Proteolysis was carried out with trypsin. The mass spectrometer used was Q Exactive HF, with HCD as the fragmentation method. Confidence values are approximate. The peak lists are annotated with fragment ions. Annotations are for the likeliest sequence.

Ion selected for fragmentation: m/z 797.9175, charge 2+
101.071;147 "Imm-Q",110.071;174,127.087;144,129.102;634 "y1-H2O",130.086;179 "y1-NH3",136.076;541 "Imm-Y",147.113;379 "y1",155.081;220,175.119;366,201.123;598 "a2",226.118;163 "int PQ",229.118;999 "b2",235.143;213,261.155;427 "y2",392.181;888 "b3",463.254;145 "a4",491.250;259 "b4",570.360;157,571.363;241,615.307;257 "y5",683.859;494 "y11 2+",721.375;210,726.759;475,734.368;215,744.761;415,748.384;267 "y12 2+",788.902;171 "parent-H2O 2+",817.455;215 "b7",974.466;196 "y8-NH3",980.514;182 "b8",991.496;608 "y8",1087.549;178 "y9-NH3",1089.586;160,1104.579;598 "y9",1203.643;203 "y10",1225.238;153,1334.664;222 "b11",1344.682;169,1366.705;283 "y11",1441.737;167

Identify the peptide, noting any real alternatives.
VEYVIGRYPQENK, firm

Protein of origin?
Coagulation factor XIII A chain (F13A1, P00488), residues 102 to 114.

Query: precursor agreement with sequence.
That is an error of +3.3 ppm, since the calculated m/z is 797.9148.